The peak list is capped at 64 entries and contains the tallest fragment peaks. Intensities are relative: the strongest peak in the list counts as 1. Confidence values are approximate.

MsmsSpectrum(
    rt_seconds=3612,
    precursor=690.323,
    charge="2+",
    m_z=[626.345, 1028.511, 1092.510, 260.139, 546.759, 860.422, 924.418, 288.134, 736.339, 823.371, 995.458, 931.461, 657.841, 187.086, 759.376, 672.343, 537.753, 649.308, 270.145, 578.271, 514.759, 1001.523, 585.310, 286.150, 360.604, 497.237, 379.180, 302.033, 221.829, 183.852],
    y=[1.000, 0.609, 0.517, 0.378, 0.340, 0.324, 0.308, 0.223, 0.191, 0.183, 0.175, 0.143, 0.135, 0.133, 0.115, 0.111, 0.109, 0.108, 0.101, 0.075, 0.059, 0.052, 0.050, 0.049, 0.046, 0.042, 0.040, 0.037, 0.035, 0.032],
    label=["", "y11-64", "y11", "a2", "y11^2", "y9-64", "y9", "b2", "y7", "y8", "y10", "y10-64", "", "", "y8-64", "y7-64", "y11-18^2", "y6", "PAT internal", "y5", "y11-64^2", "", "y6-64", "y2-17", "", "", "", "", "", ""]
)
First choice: TWPATSSAGM(ox)AQR
Confidence in the match: 99%
Could also be: none
Modified residues: oxidation on M10
Molecular formula: C57H90N18O20S
Calculated monoisotopic mass: 1378.6299 Da
Matched intensity: 73%
Backbone bonds with an ion: 7 of 12
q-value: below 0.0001
From protein: Uncharacterized protein (CT1812, Q8KBH5)
Species: Chlorobaculum tepidum

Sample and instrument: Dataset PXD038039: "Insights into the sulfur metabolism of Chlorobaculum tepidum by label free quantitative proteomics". The sample originates from Chlorobaculum tepidum TLS. The sample: material: whole cell lysate; time: 40 hours post incubation. Proteins were proteolysed with trypsin. MS/MS fragmentation: HCD.